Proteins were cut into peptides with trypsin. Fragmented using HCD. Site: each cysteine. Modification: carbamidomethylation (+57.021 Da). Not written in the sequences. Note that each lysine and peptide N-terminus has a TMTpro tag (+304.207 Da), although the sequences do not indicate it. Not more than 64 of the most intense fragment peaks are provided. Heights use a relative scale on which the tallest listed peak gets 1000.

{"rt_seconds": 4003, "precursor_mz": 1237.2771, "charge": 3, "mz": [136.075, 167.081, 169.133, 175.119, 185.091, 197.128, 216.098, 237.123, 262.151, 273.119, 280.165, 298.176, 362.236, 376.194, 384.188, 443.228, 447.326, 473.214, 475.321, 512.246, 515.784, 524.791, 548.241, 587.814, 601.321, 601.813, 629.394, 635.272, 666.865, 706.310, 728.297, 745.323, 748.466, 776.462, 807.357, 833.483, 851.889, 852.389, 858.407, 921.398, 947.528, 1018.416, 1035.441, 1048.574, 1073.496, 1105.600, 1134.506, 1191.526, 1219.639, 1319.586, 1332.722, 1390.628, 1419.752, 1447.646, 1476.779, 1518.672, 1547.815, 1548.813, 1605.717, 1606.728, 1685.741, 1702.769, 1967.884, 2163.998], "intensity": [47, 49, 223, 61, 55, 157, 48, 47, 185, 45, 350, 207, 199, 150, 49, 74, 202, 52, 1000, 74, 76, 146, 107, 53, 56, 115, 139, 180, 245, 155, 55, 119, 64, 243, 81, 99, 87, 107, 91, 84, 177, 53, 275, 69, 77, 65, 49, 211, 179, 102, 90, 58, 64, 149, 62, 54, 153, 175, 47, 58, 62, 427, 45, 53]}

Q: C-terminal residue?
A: Arginine, i.e. R.

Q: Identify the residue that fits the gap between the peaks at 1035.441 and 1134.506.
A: The gap is 99.065, which matches valine (V), residue mass 99.068.

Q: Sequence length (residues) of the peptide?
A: 36 residues in total.

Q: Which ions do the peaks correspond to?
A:
175.12: y1
262.15: y2
376.19: y3
548.24: y5
635.27: y6
706.31: y7
807.36: y8
921.40: y9
1035.44: y10
1134.51: y11
1191.53: y12
1319.59: y13
1390.63: y14
1447.65: y15
1605.72: y17
1702.77: y18
851.89: y18^2
362.24: b1
475.32: b2
629.39: b4
776.46: b5
833.48: b6
947.53: b7
1048.57: b8
1105.60: b9
1219.64: b10
1332.72: b11
1419.75: b12
1476.78: b13
1547.82: b14
473.21: y4-H2O
1018.42: y10-NH3
1685.74: y18-NH3
1073.50: y22-NH3^2
447.33: a2
748.47: a5
167.08: int(PS-H2O)
169.13: int(PV-CO)
185.09: int(PS)
197.13: int(PV)
216.10: int(NT)
273.12: int(GNT)
280.17: int(PVT-H2O)
298.18: int(PVT)
384.19: int(PSAGA)
512.25: int(PSAGAQ)
136.08: Imm-Y
852.39: y18^2 M+1
1548.81: b14 M+1
1606.73: y17 M+1

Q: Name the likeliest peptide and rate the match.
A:
1. GIPGFGNTGNISGAPVTYPSAGAQGVNNTASGN[Deamidated]NSR, probability 90%
2. GIPGFGNTGNISGAPVTYPSAGAQGVNNTASGNN[Deamidated]SR, probability 5%
Too few site-determining ions to place the modification firmly.

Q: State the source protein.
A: ATP-dependent RNA helicase DDX42 (DDX42, Q86XP3), residues 762 to 797.

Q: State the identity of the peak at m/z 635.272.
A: Peak m/z 635.272 -> y6: the last 6 residues (SGNNSR), charge 1+.